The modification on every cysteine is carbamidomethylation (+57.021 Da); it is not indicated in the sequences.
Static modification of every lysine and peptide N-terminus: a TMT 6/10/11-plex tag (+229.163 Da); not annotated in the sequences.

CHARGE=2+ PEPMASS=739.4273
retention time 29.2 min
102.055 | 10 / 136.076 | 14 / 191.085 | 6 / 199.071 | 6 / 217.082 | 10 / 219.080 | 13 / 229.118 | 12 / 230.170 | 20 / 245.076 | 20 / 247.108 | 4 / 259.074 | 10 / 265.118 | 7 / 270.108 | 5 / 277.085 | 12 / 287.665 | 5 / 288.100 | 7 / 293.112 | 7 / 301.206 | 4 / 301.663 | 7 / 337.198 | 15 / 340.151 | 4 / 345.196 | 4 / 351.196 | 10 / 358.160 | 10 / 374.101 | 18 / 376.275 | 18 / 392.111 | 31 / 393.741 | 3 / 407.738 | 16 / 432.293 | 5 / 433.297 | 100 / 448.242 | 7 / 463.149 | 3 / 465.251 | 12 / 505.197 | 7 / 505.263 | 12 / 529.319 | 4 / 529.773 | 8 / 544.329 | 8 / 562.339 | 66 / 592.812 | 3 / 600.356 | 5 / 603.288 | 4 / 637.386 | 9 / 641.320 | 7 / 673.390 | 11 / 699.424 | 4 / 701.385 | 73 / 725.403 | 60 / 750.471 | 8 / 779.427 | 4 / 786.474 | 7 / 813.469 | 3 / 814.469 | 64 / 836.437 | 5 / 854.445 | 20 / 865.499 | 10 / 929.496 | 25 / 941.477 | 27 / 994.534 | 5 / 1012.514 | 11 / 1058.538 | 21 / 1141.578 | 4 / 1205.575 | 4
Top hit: DALAVCAATK, 0.70
Fragment assignments:
376.275,y1+
779.427,y5+
345.196,b1+
529.319,b3+
600.356,b4+
699.424,b5+
230.170,tag ion
Likely co-fragmented peptide: AM[Oxidation]GPVIDEM[Oxidation]ASEYEGK [z=3] - y2+ 433.297, b2+ 448.242, b3+ 505.263, y3+ 562.339, b5+ 701.385, y4+ 725.403, b6+ 814.469, y5+ 854.445, b7+ 929.496, y6+ 941.477, y7+ 1012.514, b8+ 1058.538, b9+ 1205.575

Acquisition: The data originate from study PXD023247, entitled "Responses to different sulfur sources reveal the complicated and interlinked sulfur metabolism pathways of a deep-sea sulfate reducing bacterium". Origin (species): Oceanidesulfovibrio marinus. Recorded for this sample: run type: fraction series; strain: CS1; material: cells. The digesting enzyme was trypsin. Spectra were recorded on Q Exactive Plus using HCD fragmentation.